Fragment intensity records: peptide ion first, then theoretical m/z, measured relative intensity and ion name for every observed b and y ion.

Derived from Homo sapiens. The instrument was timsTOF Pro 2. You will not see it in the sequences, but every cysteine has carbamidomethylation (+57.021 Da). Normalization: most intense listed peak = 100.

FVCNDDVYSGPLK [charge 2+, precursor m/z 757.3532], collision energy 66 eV
260.1969=60 = y(2)
357.2496=33 = y(3)
407.1747=64 = b(3)
414.2711=33 = y(4)
501.3031=28 = y(5)
636.2446=48 = b(5)
664.3665=100 = y(6)
763.4349=81 = y(7)
878.4618=42 = y(8)
993.4888=30 = y(9)
1107.5317=60 = y(10)
1267.5624=60 = y(11)
1366.6307=7 = y(12)

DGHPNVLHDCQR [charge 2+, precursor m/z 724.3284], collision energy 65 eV
310.1146=73 = b(3)
407.1674=68 = b(4)
463.2082=55 = y(3)
715.2940=100 = y(5)
927.4465=17 = y(7)
1041.4894=61 = y(8)
1138.5422=61 = y(9)

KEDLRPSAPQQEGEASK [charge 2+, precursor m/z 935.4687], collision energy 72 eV
305.1819=49 = y(3)
373.1718=100 = b(3)
434.2245=20 = y(4)
486.2558=68 = b(4)
491.2460=50 = y(5)
620.2886=51 = y(6)
642.3569=51 = b(5)
739.4097=83 = b(6)
748.3472=40 = y(7)
897.4789=52 = b(8)
973.4585=18 = y(9)
1044.4956=46 = y(10)
1122.5902=41 = b(10)
1228.5804=23 = y(12)
1250.6488=39 = b(11)
1379.6914=34 = b(12)
1436.7129=36 = b(13)
1497.7656=12 = y(14)
1565.7554=23 = b(14)
1723.8246=21 = b(16)

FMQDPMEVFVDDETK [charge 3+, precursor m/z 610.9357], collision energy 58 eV
377.2031=97 = y(3)
522.2017=88 = b(4)
607.2570=100 = y(5)
706.3254=58 = y(6)
750.2949=97 = b(6)
842.3657=29 = y(14)(2+)
853.3938=56 = y(7)
879.3375=82 = b(7)
952.4622=92 = y(8)

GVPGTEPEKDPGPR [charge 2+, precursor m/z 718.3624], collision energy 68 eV
329.1932=35 = y(3)
426.2459=63 = y(4)
798.4105=26 = y(7)
895.4520=23 = b(9)
895.4632=100 = y(8)
1182.5750=34 = y(11)

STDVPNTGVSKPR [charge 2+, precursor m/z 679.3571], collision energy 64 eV
175.1190=40 = y(1)
272.1717=39 = y(2)
304.1139=15 = b(3)
400.2667=54 = y(3)
487.2987=34 = y(4)
643.3886=35 = y(6)
744.4363=18 = y(7)
858.4792=20 = y(8)
955.5320=100 = y(9)
1054.6003=26 = y(10)
1169.6273=41 = y(11)

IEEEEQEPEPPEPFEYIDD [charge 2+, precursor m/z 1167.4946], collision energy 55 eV
134.0448=100 = y(1)
243.1339=36 = b(2)
249.0717=47 = y(2)
362.1558=58 = y(3)
372.1765=74 = b(3)
501.2191=95 = b(4)
525.2191=66 = y(4)
630.2617=45 = b(5)
654.2617=68 = y(5)
758.3203=55 = b(6)
887.3629=68 = b(7)
898.3829=78 = y(7)
984.4156=17 = b(8)
1027.4255=14 = y(8)
1113.4583=7 = b(9)
1124.4783=19 = y(9)
1221.5310=51 = y(10)
1307.5637=48 = b(11)
1447.6263=30 = y(12)

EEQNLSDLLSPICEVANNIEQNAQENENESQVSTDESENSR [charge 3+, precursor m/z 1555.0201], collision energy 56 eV
501.1940=96 = b(4)
592.2686=81 = y(5)
614.2780=28 = b(5)
701.3101=13 = b(6)
721.3111=58 = y(6)
836.3381=65 = y(7)
929.4211=23 = b(8)
937.3857=62 = y(8)
1024.4177=66 = y(9)
1042.5051=70 = b(9)
1123.4862=48 = y(10)
1129.5371=61 = b(10)
1251.5448=100 = y(11)
1338.5768=11 = y(12)
1468.6223=33 = y(26)(2+)
1518.1565=25 = y(27)(2+)
1581.6624=23 = y(14)
1582.6777=27 = y(28)(2+)
1710.7050=44 = y(15)
1824.7478=28 = y(16)

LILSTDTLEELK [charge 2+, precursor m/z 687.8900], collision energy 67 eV
227.1754=61 = b(2)
260.1969=31 = y(2)
340.2595=22 = b(3)
389.2395=56 = y(3)
427.2915=11 = b(4)
518.2820=98 = y(4)
631.3661=70 = y(5)
732.4138=100 = y(6)
847.4407=20 = y(7)
948.4884=45 = y(8)
1035.5205=98 = y(9)
1115.5830=9 = b(10)
1148.6045=59 = y(10)
1261.6886=19 = y(11)

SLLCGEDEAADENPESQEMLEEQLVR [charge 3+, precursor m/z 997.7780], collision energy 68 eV
175.1190=12 = y(1)
274.1874=35 = y(2)
314.2074=54 = b(3)
387.2112=30 = y(6)(2+)
387.2714=25 = y(3)
474.2381=31 = b(4)
515.3300=46 = y(4)
531.2595=41 = b(5)
637.8241=39 = y(10)(2+)
644.3726=23 = y(5)
660.3021=6 = b(6)
773.4152=100 = y(6)
775.3291=32 = b(7)
794.3878=23 = y(13)(2+)
886.4993=90 = y(7)
904.3717=16 = b(8)
973.4440=57 = y(16)(2+)
975.4088=34 = b(9)
1017.5397=41 = y(8)
1046.4459=81 = b(10)
1146.5823=38 = y(9)
1161.4729=36 = b(11)
1259.5480=35 = y(22)(2+)
1274.6409=37 = y(10)
1290.5154=46 = b(12)
1361.6730=22 = y(11)
1396.1053=14 = y(24)(2+)
1404.5583=26 = b(13)
1490.7156=8 = y(12)
1587.7683=35 = y(13)
1630.6537=38 = b(15)
1701.8113=17 = y(14)
1717.6858=7 = b(16)

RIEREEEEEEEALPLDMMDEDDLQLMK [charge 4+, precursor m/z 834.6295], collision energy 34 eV
147.1128=100 = y(1)
407.2143=32 = b(6)(2+)
471.7356=34 = b(7)(2+)
519.2960=26 = y(4)
536.2569=12 = b(8)(2+)
600.7782=37 = b(9)(2+)
632.3800=36 = y(5)
665.2995=43 = b(10)(2+)
729.8208=60 = b(11)(2+)
747.4069=26 = y(6)
765.3394=47 = b(12)(2+)
821.8814=34 = b(13)(2+)
862.4339=24 = y(7)
942.4639=27 = b(7)
984.4633=31 = b(16)(2+)
1049.9835=28 = b(17)(2+)
1106.5034=26 = y(9)
1237.5386=18 = b(20)(2+)
1237.5439=19 = y(10)
1368.5844=23 = y(11)
1483.6113=5 = y(12)
1529.6714=19 = b(12)
1642.7555=12 = b(13)

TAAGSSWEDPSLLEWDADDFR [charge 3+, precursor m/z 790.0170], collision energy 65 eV
244.1292=45 = b(3)
322.1874=81 = y(2)
388.1827=27 = b(5)
437.2143=34 = y(3)
552.2413=26 = y(4)
623.2784=100 = y(5)
661.2940=32 = b(7)
738.3053=66 = y(6)
790.3366=16 = b(8)
905.3635=32 = b(9)
924.3846=66 = y(7)
947.4182=25 = y(15)(2+)
1053.4272=21 = y(8)
1089.4484=34 = b(11)
1166.5112=34 = y(9)
1202.5323=38 = b(12)
1279.5953=38 = y(10)

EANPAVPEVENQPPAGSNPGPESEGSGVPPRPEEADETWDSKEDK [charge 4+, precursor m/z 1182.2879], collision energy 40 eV
147.1128=72 = y(1)
201.0870=50 = b(2)
315.1299=88 = b(3)
391.1823=58 = y(3)
412.1827=50 = b(4)
483.2198=77 = b(5)
519.2773=68 = y(4)
569.2566=86 = y(9)(2+)
582.2882=61 = b(6)
606.3093=74 = y(5)
721.3363=55 = y(6)
907.4520=46 = b(9)
1008.4633=100 = y(8)
1014.9609=54 = y(17)(2+)
1137.5059=25 = y(9)
1150.5375=61 = b(11)
1165.0326=38 = y(21)(2+)
1252.5328=17 = y(10)
1273.0699=62 = y(23)(2+)
1278.5961=57 = b(12)
1375.6488=47 = b(13)
1386.1176=42 = y(25)(2+)
1414.6283=53 = y(26)(2+)
1463.1547=56 = y(27)(2+)
1472.7017=100 = b(14)
1520.1761=69 = y(28)(2+)
1563.6921=44 = y(29)(2+)
1592.2029=20 = y(30)(2+)
1676.2478=11 = y(32)(2+)
1687.7922=45 = b(17)
1724.7742=49 = y(33)(2+)
1788.8035=39 = y(34)(2+)
1959.8805=20 = y(37)(2+)